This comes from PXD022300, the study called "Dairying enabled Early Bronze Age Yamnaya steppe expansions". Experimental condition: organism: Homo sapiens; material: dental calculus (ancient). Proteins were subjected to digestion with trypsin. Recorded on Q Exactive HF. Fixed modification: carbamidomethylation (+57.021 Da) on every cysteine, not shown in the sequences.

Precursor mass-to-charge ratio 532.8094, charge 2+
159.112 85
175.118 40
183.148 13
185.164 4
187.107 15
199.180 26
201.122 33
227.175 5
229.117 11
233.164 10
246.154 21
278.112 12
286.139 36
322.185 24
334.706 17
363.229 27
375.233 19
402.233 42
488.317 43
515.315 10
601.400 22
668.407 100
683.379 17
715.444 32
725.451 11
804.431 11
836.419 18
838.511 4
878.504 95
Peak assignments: 878.504: y7, 159.112: a2, 488.317: y4, 175.118: y1, 201.122: int LS, 715.444: y6, 199.180: int LL-CO, 601.400: y5, 375.233: y3, 187.107: b2, 278.112: int YN, 227.175: int LL
Top hit: SVYNLLLSR
ID confidence: 0.99
Other candidates: nothing close
Molecular formula: C48H81N13O14
Precursor mass error: +1.6 ppm
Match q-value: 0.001
Order not shown by the fragments: S1-V2, L7-S8